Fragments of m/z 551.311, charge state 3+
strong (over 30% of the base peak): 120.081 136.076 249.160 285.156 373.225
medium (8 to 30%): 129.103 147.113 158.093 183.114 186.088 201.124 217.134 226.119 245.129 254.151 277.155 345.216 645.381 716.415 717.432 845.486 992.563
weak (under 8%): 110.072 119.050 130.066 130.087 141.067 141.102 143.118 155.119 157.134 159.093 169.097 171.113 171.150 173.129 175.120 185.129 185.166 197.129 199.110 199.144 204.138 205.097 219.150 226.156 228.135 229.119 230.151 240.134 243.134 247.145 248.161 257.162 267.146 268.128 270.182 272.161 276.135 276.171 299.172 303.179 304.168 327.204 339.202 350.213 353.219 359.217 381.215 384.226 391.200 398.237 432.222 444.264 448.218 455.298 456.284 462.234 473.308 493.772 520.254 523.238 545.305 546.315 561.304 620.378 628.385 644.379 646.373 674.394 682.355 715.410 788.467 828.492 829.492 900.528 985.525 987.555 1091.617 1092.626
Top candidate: YINAVVFGAPFKPTK
Match confidence: 99%
Explained intensity: 75% | Protein: ethanolamine-phosphate cytidylyltransferase (NCU04289, Q1K782) | Position in protein: 334-348 | Protein's organism: Neurospora crassa | Precursor neutral mass: 1650.911 Da | Order not shown by the fragments: Y1-I2
Matched peaks: y1 147.113, y2 248.161, y3 345.216, y4 473.308, y5 620.378, y6 717.432, y6++ 359.217, y7 788.467, y8 845.486, y9 992.563, y10 1091.617, y10++ 546.315, b2 277.155, b3 391.200, b4 462.234, b5 561.304, y1-H2O 129.103, y1-NH3 130.087, y2-H2O 230.151, y3-H2O 327.204, y4-H2O 455.298, y4-NH3 456.284, y6-H2O++ 350.213, a2 249.160, precursor-H2O+++ 545.305, int AP-CO 141.102, int AV-CO 143.118, int NA-CO 158.093, int AP 169.097, int AV 171.113, int VV-CO 171.150, int NA 186.088, int PT 199.110, int VV 199.144, int FG 205.097, int PF-CO 217.134, int VF-CO 219.150, int GAP 226.119, int KP 226.156, int IN 228.135, int PF 245.129, int VF 247.145, int AVV 270.182, int FGA 276.135, int FK 276.171, int NAV 285.156, int INA 299.172, int VFG 304.168, int PFK 373.225, int NAVV 384.226, int INAV 398.237, int APFK 444.264, imm F 120.081, imm Y 136.076, y10 13C 1092.626

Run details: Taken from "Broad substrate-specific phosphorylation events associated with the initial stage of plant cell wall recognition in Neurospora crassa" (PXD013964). Species of origin: Neurospora crassa. Sample conditions: strain: FGSC 2489; genotype: wild type; medium: Vogel's salts, pre-grown on 2% sucrose; treatment: cellobiose; dose: 0.5%; time: 2 minute. Proteins were cut into peptides with trypsin. Measurements were performed with Q Exactive as the instrument.